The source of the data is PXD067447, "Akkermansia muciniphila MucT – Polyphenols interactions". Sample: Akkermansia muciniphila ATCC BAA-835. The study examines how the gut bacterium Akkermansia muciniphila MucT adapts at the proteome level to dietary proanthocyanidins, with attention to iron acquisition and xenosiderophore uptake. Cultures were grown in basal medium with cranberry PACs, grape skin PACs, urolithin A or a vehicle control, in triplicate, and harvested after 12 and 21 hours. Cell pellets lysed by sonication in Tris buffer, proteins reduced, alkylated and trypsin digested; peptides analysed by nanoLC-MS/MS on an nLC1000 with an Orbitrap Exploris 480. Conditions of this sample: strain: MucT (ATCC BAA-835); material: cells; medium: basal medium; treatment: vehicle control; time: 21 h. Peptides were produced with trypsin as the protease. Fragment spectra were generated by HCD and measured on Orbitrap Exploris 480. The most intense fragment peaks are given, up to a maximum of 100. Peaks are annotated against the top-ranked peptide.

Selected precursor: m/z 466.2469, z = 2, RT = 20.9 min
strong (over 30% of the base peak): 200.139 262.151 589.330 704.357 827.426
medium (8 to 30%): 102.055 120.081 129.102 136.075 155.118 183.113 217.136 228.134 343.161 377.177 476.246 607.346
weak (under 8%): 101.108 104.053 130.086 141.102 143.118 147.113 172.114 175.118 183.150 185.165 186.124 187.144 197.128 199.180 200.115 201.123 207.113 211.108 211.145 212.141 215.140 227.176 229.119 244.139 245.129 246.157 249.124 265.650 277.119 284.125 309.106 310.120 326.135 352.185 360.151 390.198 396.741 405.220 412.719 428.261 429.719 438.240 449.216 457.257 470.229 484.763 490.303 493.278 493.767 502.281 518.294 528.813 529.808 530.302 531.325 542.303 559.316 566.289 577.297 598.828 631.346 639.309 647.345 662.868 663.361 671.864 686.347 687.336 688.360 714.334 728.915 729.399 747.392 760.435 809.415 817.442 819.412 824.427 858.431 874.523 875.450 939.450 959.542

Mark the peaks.
175.118: y1 +R; 262.151: y2 +S; 377.177: y3 +D; 476.246: y4 +V; 589.330: y5 +L; 704.357: y6 +D; 817.442: y7 +L; 228.134: b2 +NL; 343.161: b3 +D; 244.139: y2-H2O; 360.151: y3-NH3; 686.347: y6-H2O; 687.336: y6-NH3; 211.108: b2-NH3; 326.135: b3-NH3; 200.139: a2; 201.123: int LD-CO; 229.119: int LD

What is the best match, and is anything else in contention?
NLDLVDSR
Match probability: 0.99